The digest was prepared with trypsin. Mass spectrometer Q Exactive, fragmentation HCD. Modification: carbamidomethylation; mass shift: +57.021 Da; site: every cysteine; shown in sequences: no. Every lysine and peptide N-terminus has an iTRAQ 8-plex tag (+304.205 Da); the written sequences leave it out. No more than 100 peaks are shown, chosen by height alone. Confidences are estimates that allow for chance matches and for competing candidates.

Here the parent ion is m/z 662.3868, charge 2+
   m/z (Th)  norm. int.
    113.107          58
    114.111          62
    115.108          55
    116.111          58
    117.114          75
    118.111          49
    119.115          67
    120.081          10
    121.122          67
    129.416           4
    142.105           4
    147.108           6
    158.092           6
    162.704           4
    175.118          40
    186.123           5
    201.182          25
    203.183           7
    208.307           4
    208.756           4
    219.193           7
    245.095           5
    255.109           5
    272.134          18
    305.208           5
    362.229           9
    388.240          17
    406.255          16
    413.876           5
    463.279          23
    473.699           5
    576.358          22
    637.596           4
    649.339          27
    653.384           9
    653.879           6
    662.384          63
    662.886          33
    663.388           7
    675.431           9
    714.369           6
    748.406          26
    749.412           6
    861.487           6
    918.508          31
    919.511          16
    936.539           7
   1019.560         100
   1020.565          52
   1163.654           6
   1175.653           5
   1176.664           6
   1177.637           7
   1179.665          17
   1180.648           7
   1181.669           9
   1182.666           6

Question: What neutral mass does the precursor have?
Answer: The value is 1322.759 Da, the product of (m/z − 1.00728) and 2.

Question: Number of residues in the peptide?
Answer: Peptide length = 9 residues.

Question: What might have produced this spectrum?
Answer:
1) TGIVFNVNR (prob. 99%)

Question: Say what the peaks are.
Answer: 175.118: y1, 649.339: y5, 748.406: y6, 861.487: y7, 918.508: y8, 406.255: b1, 463.279: b2, 576.358: b3, 675.431: b4, 936.539: b6, 158.092: y1-NH3, 272.134: y2-NH3, 653.384: parent-H2O 2+, 662.384: parent 2+, 305.208: intact tag, 113.107: tag reporter, 114.111: tag reporter, 115.108: tag reporter, 116.111: tag reporter, 117.114: tag reporter, 118.111: tag reporter, 119.115: tag reporter, 121.122: tag reporter, 662.886: parent 2+ isotope, 663.388: parent 2+ 2nd isotope, 749.412: y6 isotope, 919.511: y8 isotope

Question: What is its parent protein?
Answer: Ribosomal protein L21 (PCOR1329_LOCUS34078, A0ABN9SZZ1, Prorocentrum cordatum), residues 65 to 73; number of other genes with the same peptide: 1.